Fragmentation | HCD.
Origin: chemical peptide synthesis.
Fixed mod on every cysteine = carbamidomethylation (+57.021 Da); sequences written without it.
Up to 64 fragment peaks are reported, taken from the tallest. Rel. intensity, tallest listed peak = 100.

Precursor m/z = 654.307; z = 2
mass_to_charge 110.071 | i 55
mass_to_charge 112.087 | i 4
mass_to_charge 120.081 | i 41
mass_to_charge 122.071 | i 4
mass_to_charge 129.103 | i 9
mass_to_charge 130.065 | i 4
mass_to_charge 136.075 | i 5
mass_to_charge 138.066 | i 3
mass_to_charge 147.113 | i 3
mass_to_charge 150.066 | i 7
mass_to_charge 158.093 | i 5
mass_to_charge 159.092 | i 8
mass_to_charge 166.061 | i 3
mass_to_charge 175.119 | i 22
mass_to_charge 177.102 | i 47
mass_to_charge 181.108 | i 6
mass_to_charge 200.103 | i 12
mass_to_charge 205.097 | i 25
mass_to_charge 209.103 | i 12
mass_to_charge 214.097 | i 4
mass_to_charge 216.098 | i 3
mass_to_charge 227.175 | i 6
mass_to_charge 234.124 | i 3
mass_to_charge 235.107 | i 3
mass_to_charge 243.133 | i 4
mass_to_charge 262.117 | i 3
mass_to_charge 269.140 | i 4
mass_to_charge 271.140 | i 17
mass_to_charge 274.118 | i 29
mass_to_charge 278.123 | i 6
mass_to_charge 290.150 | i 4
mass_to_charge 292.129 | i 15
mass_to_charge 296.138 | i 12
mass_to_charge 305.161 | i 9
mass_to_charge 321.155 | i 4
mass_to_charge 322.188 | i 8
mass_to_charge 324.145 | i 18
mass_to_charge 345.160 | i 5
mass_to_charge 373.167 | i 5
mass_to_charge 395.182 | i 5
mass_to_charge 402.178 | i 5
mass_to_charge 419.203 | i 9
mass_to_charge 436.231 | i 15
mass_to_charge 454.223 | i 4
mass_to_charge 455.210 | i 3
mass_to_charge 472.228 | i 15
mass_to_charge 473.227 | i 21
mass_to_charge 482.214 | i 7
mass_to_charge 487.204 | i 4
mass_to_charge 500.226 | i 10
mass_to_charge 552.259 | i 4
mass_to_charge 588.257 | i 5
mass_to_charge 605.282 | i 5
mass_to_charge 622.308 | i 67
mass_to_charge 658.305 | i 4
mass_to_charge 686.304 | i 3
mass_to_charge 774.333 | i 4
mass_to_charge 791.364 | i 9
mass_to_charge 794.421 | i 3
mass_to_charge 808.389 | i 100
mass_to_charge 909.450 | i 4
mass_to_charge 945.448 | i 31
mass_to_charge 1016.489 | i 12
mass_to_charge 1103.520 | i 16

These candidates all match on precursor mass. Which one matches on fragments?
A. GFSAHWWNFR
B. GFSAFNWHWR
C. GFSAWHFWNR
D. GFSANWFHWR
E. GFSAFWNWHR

Answer: A, GFSAHWWNFR.

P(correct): 0.99
Assignments: {"110.071": "Imm-H", "112.087": "Imm-R-NH3", "120.081": "Imm-F", "158.093": "y1-NH3", "159.092": "Imm-W", "175.119": "y1", "177.102": "a2", "181.108": "int AH-CO", "205.097": "b2", "209.103": "int AH", "234.124": "int NF-CO", "235.107": "int FS", "262.117": "int NF", "274.118": "b3-H2O", "278.123": "int SAH-H2O", "292.129": "b3", "296.138": "int SAH", "305.161": "y2-NH3", "322.188": "y2", "324.145": "int HW", "373.167": "int WW", "395.182": "int AHW", "419.203": "y3-NH3", "436.231": "y3", "472.228": "a5", "473.227": "y6++", "482.214": "b5-H2O", "500.226": "b5", "552.259": "y8++", "605.282": "y4-NH3", "622.308": "y4", "686.304": "b6", "791.364": "y5-NH3", "808.389": "y5", "945.448": "y6", "1016.489": "y7", "1103.520": "y8"}